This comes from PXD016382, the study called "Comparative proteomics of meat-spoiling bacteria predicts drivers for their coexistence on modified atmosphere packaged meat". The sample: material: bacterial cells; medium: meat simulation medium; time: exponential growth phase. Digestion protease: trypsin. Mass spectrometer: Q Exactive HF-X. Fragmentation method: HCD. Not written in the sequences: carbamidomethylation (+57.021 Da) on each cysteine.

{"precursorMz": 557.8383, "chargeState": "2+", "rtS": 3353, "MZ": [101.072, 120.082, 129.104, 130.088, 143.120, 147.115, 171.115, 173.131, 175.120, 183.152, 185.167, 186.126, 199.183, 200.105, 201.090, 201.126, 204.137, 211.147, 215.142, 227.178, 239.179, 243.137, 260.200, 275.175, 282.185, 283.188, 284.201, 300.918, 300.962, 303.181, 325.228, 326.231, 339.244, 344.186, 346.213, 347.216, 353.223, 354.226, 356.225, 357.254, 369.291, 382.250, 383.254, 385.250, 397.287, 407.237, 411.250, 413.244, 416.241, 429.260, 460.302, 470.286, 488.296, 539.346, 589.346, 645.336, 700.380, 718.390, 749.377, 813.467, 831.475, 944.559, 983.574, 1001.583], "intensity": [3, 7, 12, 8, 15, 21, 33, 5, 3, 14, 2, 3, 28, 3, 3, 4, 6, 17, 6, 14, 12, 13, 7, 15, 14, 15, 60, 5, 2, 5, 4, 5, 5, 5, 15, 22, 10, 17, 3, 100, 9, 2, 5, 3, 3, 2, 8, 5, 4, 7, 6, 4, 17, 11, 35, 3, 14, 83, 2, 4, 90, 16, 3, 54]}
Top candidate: LGLLETMPLK
Conf.: near certain, 99%
Modifications: none; Elemental formula: C51H91N11O14S; Precursor error: +13.7 ppm; Matched intensity: 76%; Protein: NAD(P)/FAD-dependent oxidoreductase (RAK27_01100, A0AAW9JRN5); Residues: 320-329; Neutral mass: 1113.662 Da; Residues whose order the peaks leave open: none
Ion assignments: y(1)+ (147.115) | y(2)+ (260.200) | y(3)+ (357.254) | y(4)+ (488.296) | y(5)+ (589.346) | y(6)+ (718.390) | y(7)+ (831.475) | y(7)++ (416.241) | y(8)+ (944.559) | y(9)+ (1001.583) | b(2)+ (171.115) | b(3)+ (284.201) | b(4)+ (397.287) | y(1)-H2O+ (129.104) | y(1)-NH3+ (130.088) | y(3)-H2O+ (339.244) | y(4)-H2O+ (470.286) | y(6)-H2O+ (700.380) | y(7)-H2O+ (813.467) | y(7)-H2O++ (407.237) | y(9)-H2O+ (983.574) | a(2)+ (143.120) | a(4)+ (369.291) | PL-CO internal (183.152) | LL-CO internal (199.183) | PL internal (211.147) | LE-CO internal (215.142) | LL internal (227.178) | LE internal (243.137) | LET internal (344.186) | LLE internal (356.225) | GLLE internal (413.244)